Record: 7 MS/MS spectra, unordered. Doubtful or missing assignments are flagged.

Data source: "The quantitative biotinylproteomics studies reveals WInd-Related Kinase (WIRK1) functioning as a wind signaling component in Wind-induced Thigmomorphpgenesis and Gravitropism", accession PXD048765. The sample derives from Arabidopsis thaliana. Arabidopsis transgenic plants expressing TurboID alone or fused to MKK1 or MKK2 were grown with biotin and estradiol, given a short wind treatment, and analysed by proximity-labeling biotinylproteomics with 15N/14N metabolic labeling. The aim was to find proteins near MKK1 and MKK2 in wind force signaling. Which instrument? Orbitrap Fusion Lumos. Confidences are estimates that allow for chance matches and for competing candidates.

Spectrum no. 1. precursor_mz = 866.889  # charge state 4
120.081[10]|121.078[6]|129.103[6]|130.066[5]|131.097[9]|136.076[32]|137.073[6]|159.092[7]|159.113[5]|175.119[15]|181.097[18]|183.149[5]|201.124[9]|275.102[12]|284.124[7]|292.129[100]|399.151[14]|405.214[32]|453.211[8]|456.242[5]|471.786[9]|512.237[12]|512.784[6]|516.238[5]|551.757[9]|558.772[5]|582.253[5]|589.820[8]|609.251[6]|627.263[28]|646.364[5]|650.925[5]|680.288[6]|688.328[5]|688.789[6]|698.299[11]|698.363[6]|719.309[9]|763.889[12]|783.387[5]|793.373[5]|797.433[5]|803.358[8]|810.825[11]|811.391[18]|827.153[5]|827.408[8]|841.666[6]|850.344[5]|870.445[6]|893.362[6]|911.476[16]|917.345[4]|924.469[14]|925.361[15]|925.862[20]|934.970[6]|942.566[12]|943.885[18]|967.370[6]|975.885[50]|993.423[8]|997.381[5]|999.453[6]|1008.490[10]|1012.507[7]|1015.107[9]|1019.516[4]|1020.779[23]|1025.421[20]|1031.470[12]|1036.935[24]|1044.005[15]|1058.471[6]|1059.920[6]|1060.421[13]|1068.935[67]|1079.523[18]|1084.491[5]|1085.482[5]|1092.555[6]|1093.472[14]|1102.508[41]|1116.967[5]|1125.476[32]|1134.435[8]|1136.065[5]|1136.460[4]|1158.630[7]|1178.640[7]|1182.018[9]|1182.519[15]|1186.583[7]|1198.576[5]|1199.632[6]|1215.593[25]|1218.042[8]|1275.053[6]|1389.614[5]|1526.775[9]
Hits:
1. YQLPGEDLDALISVTNDEDLEHM(+15.99)MHEYDR (strong)
2. YQLPGEDLDALISVTNDEDLEHMM(+15.99)HEYDR (very weak)
Same sequence; the site is what is uncertain.
Modified residues: oxidation on M23; Backbone bonds with an ion: 20 of 28
Interpreted peaks (top candidate):
136.076	Y immonium
175.119	y1
201.124	IS internal
275.102	b2-NH3
284.124	y6³⁺
292.129	b2
399.151	PGED internal
405.214	b3
453.211	y3
512.237	PGEDL internal
582.253	y4
627.263	PGEDLD internal
650.925	y15³⁺
688.328	b6
688.789	y10²⁺
719.309	y5
803.358	b7
810.825	y12²⁺
850.344	y6
893.362	y14-CH4SO²⁺
925.361	y14²⁺
925.862	y14²⁺ isotope
943.885	y15-CH4SO²⁺
967.370	y15-NH3²⁺
975.885	y15²⁺
993.423	y16-CH4SO²⁺
997.381	y7
1020.779	y26³⁺
1025.421	y16²⁺
1031.470	b9
1036.935	y17-CH4SO²⁺
1058.471	y27³⁺
1059.920	y17-H2O²⁺
1060.421	y17-NH3²⁺
1068.935	y17²⁺
1084.491	b10-H2O
1085.482	b10-NH3
1093.472	y18-CH4SO²⁺
1102.508	b10
1116.967	y18-NH3²⁺
1125.476	y18²⁺
1182.018	y19²⁺
1182.519	y19²⁺ isotope
1215.593	b11
1275.053	y21²⁺

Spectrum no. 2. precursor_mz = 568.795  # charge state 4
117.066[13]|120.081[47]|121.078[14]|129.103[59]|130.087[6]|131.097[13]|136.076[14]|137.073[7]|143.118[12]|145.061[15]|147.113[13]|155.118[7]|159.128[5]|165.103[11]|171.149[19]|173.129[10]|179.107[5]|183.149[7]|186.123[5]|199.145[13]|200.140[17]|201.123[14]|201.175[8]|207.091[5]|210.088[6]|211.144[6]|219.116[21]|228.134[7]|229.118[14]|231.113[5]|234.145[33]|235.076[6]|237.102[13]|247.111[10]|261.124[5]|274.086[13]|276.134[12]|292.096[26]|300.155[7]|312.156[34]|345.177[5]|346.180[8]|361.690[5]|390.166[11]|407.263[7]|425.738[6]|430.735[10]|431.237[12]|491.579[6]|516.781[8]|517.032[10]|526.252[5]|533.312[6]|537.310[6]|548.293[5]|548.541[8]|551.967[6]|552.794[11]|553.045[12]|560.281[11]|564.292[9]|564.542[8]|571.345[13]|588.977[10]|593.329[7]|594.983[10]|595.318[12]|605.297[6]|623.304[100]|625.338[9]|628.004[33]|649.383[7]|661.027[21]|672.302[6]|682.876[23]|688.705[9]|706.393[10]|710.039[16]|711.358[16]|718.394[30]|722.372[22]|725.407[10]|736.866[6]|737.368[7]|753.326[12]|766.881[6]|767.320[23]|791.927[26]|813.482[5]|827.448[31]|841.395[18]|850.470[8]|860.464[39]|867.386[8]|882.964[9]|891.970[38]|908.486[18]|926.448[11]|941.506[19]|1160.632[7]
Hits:
1. GSM(+15.99)VVEAFAGKDTLKVPYESK (very strong)
Modified residues: oxidation on M3; Backbone bonds with an ion: 14 of 20; Species: Arabidopsis thaliana
Interpreted peaks:
117.066	a2
120.081	F immonium
129.103	y1-H2O
130.087	y1-NH3
136.076	Y immonium
145.061	b2
147.113	y1
171.149	VV-CO internal
186.123	GK internal
199.145	VV internal
201.123	VE-CO internal
219.116	AF internal
229.118	VE internal
234.145	y2
235.076	SM(+15.99) internal
247.111	M(+15.99)V internal
261.124	PY internal
274.086	b3-H2O
276.134	FAG internal
292.096	b3
300.155	VEA internal
312.156	y5²⁺
345.177	y3-H2O
346.180	M(+15.99)VV internal
361.690	y6²⁺
390.166	PYE internal
425.738	y7²⁺
526.252	y4
551.967	y15³⁺
552.794	precursor-CH4SO⁴⁺
553.045	precursor-CH4SO⁴⁺ isotope
564.292	precursor-H2O⁴⁺
564.542	precursor-NH3⁴⁺
594.983	y16³⁺
595.318	y16³⁺ isotope
605.297	y5-H2O
623.304	y5
628.004	y17³⁺
661.027	y18³⁺
672.302	b7-H2O
682.876	y12²⁺
710.039	y19³⁺
718.394	y13²⁺
722.372	y6
791.927	y14²⁺
827.448	y15²⁺
850.470	y7
882.964	y16-H2O²⁺
891.970	y16²⁺
941.506	y17²⁺

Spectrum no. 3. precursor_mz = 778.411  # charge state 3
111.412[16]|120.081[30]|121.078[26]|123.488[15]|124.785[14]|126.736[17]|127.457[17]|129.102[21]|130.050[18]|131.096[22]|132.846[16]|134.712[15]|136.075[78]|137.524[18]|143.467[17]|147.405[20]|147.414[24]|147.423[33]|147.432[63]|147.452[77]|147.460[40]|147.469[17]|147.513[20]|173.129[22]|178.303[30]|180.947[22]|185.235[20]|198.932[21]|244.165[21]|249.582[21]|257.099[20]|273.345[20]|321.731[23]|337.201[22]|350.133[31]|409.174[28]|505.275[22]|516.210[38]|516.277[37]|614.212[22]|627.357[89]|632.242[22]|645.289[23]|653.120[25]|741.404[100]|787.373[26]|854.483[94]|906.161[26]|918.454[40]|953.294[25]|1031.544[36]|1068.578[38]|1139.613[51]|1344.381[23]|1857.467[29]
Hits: unassigned

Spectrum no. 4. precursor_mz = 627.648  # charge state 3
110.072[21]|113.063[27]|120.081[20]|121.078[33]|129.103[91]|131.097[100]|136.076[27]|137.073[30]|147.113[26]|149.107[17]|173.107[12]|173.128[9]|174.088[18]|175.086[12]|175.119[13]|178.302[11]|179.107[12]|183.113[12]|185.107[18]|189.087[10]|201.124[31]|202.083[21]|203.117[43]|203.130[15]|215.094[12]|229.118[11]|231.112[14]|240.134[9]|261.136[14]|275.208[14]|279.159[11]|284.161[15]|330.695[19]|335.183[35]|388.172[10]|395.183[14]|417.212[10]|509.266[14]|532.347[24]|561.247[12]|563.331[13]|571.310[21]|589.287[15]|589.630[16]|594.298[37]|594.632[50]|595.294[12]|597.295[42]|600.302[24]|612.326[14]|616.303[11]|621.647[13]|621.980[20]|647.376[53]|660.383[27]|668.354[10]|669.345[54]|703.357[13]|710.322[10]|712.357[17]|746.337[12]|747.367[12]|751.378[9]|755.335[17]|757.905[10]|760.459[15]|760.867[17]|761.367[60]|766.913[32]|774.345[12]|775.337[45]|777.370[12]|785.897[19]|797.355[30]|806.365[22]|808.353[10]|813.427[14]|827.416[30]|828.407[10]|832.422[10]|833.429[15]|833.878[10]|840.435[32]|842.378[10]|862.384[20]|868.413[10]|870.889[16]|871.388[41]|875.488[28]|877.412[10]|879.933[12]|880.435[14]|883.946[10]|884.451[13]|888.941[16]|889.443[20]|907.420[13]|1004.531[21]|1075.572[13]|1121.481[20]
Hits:
1. NSM(+15.99)SEKLAEDIDSAVKK (very strong)
Modified residues: oxidation on M3; Backbone bonds with an ion: 11 of 16; Species: Arabidopsis thaliana
Interpreted peaks:
129.103	y1-H2O
147.113	y1
174.088	a2
202.083	b2
275.208	y2
532.347	y5
561.247	b10²⁺
589.630	y16³⁺
621.647	precursor-H2O³⁺
621.980	precursor-NH3³⁺
647.376	y6
757.905	y14-H2O²⁺
760.459	y7
766.913	y14²⁺
806.365	b7
840.435	y15²⁺
875.488	y8
877.412	b8
883.946	y16²⁺
884.451	y16²⁺ isotope
1004.531	y9
1075.572	y10
1121.481	b10

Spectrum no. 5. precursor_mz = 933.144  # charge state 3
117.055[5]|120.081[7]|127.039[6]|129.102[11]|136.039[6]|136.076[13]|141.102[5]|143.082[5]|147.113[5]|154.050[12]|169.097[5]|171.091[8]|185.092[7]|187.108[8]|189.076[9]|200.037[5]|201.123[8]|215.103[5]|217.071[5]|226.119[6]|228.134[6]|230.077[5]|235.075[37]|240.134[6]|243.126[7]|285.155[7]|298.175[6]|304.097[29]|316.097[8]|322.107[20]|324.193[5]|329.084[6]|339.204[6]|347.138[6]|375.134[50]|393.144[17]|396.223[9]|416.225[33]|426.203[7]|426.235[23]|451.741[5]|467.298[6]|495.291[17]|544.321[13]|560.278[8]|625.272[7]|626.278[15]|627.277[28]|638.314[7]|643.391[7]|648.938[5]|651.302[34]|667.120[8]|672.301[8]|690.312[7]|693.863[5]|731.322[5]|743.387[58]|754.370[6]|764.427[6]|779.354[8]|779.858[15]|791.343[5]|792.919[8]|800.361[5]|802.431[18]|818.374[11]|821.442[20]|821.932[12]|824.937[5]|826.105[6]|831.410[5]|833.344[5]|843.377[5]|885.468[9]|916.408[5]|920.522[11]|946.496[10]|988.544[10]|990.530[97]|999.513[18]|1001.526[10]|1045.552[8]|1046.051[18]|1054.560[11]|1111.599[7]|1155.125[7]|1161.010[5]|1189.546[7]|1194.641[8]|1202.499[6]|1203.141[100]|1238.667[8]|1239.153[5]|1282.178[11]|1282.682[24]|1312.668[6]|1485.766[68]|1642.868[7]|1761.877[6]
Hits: unknown

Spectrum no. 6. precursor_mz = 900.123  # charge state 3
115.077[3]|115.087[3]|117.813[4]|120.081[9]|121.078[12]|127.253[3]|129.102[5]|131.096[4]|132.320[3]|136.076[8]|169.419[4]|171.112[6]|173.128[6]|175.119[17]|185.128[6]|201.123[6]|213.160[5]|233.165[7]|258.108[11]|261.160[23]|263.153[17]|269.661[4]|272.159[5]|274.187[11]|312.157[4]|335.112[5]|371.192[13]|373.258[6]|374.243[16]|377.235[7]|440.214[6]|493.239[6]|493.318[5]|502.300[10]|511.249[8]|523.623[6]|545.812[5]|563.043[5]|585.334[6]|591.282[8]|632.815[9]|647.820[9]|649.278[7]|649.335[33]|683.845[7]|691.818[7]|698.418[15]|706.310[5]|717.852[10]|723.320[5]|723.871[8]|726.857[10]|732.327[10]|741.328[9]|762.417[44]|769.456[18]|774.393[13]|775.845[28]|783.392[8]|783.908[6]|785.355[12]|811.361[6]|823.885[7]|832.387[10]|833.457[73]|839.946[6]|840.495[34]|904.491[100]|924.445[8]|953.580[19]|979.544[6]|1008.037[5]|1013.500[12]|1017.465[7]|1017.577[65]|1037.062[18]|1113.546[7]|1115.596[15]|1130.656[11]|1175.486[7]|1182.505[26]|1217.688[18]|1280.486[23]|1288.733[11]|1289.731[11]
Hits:
1. TS(+79.97)SISAGPGRSDTIASLLAALM(+15.99)EVVR (weak)
2. TSS(+79.97)ISAGPGRSDTIASLLAALM(+15.99)EVVR (very weak)
3. T(+79.97)SSISAGPGRSDTIASLLAALM(+15.99)EVVR (very weak)
Same sequence; the site is what is uncertain.
Interpreted peaks (top candidate):
173.128	SI-CO internal
175.119	y1
185.128	IA internal
201.123	SI internal
258.108	b3-H3PO4
272.159	ISA internal
274.187	y2
371.192	b4-H3PO4
373.258	y3
502.300	y4
585.334	y5-CH4SO
649.278	b13²⁺
649.335	y5
698.418	y6-CH4SO
732.327	b15-H2O²⁺
741.328	b15²⁺
762.417	y6
769.456	y7-CH4SO
775.845	b16-H2O²⁺
832.387	b17-H2O²⁺
833.457	y7
840.495	y8-CH4SO
904.491	y8
924.445	b19-H2O²⁺
953.580	y9-CH4SO
1008.037	y19²⁺
1017.577	y9
1115.596	y22²⁺
1130.656	y10
1217.688	y11
1288.733	y12
1289.731	y12 isotope

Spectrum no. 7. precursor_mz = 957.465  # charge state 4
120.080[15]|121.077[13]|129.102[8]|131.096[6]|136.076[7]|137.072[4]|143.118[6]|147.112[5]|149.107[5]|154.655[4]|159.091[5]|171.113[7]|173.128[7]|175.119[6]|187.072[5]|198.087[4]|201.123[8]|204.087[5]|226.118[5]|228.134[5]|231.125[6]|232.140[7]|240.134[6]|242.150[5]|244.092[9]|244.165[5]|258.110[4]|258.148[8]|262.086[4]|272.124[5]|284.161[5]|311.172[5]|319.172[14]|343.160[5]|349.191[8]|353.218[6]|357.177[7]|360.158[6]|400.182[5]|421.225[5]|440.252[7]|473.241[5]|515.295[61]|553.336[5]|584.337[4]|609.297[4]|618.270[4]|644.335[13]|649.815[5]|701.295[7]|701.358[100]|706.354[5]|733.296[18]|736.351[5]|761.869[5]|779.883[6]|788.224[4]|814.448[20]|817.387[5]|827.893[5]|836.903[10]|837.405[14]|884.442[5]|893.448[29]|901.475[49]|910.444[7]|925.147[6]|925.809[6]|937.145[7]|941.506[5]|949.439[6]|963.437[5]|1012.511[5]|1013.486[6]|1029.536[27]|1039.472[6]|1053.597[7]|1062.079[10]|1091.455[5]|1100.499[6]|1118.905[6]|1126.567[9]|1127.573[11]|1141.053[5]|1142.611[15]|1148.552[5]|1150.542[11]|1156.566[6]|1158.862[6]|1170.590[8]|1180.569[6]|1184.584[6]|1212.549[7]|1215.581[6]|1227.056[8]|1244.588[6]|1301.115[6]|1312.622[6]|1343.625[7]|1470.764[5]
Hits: unassigned